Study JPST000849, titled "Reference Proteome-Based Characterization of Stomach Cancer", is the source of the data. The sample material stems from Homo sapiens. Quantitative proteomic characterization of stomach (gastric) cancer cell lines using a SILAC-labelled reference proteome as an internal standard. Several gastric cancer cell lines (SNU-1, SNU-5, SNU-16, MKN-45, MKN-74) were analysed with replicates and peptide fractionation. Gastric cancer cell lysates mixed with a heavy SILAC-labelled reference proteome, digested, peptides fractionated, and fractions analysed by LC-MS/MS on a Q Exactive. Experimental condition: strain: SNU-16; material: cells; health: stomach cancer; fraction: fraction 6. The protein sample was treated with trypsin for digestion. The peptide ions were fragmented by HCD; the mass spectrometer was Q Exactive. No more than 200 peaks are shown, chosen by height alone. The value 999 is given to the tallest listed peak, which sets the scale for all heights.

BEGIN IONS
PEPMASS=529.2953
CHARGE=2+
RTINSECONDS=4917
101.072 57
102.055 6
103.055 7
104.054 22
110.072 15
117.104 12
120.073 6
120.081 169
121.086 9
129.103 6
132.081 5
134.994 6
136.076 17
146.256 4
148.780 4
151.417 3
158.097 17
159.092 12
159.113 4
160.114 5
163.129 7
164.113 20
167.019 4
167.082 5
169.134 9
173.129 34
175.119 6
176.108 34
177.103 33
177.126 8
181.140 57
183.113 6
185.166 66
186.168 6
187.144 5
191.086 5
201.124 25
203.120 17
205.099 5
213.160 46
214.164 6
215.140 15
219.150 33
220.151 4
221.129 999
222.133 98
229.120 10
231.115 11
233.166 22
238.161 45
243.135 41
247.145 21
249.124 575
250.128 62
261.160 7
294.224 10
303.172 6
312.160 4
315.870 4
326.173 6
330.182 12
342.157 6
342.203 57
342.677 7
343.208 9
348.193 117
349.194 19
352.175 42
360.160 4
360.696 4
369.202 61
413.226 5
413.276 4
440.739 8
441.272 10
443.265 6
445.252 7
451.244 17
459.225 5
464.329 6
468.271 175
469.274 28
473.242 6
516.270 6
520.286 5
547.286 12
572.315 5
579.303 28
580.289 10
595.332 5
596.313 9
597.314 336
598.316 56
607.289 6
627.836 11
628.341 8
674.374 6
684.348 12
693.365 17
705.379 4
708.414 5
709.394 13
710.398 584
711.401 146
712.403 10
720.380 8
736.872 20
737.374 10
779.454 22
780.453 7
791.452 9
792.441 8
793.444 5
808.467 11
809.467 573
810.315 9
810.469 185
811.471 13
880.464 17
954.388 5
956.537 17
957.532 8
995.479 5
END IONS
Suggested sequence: TFVLEVMGR(+6) - 99%
Elemental formula: C41[13C]6H78N12O13S
Theoretical neutral mass: 1056.5733 Da
Precursor error: +2.6 ppm
Cleavages seen: 8 of 8
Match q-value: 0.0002
Order taken from the database: none
What each peak is: 181.140 -> y(1) | 238.161 -> y(2) | 369.202 -> y(3) | 468.271 -> y(4) | 597.314 -> y(5) | 710.398 -> y(6) | 809.467 -> y(7) | 956.537 -> y(8) | 249.124 -> b(2) | 348.193 -> b(3) | 163.129 -> y(1)-H2O | 164.113 -> y(1)-NH3 | 220.151 -> y(2)-H2O | 352.175 -> y(3)-NH3 | 451.244 -> y(4)-NH3 | 579.303 -> y(5)-H2O | 580.289 -> y(5)-NH3 | 693.365 -> y(6)-NH3 | 791.452 -> y(7)-H2O | 792.441 -> y(7)-NH3 | 231.115 -> b(2)-H2O | 330.182 -> b(3)-H2O | 443.265 -> b(4)-H2O | 572.315 -> b(5)-H2O | 221.129 -> a(2) | 520.286 -> p-H2O 2+ | 185.166 -> internal VL-CO | 201.124 -> internal EV-CO | 213.160 -> internal VL | 215.140 -> internal LE-CO | 219.150 -> internal FV-CO | 229.120 -> internal EV | 243.135 -> internal LE | 247.145 -> internal FV | 342.203 -> internal VLE | 360.160 -> internal EVM | 441.272 -> internal VLEV | 473.242 -> internal LEVM | 102.055 -> immonium E | 104.054 -> immonium M | 120.081 -> immonium F | 121.086 -> immonium F 13C | 186.168 -> internal VL-CO 13C | 214.164 -> internal VL 13C | 222.133 -> a(2) 13C | 250.128 -> b(2) 13C | 343.208 -> internal VLE 13C | 349.194 -> b(3) 13C | 469.274 -> y(4) 13C | 598.316 -> y(5) 13C | 711.401 -> y(6) 13C | 712.403 -> y(6) 13C2 | 793.444 -> y(7)-NH3 13C | 810.469 -> y(7) 13C | 811.471 -> y(7) 13C2 | 957.532 -> y(8) 13C